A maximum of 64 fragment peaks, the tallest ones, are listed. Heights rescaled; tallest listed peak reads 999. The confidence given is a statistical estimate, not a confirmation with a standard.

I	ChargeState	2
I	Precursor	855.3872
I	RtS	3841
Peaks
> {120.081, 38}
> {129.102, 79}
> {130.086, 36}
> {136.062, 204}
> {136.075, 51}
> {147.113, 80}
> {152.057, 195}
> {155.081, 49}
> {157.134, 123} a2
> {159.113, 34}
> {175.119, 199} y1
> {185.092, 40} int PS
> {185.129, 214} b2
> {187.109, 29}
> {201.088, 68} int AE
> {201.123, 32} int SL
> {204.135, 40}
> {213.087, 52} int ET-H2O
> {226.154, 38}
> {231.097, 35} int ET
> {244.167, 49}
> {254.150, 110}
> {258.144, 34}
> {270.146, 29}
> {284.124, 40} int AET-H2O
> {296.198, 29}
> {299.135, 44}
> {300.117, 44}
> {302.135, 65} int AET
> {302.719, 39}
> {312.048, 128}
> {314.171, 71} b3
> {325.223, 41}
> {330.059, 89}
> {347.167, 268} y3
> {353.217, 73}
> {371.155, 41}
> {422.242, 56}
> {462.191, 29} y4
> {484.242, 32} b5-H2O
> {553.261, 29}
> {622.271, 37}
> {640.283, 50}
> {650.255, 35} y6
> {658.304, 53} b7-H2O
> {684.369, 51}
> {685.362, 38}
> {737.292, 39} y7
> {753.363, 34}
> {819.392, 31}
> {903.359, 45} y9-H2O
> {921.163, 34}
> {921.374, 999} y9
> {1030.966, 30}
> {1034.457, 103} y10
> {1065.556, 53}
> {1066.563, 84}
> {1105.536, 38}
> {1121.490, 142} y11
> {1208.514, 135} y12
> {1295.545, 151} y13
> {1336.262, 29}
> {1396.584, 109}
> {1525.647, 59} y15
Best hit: IAETSSSLPSSGMDGDR
Posterior probability: 0.99
Modified residues: none | Chemical formula: C67H112N20O30S | Calculated mass: 1708.7574 Da | Mass error: +1.4 ppm | Backbone bonds with an ion: 12 of 16 | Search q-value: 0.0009 | Measured neutral mass: 1708.760 Da

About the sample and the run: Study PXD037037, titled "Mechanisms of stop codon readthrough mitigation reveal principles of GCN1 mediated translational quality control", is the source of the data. Species listed for the study: Caenorhabditis elegans and Homo sapiens. Protein digestion was performed with trypsin. Instrument = Q Exactive HF; fragmentation = HCD.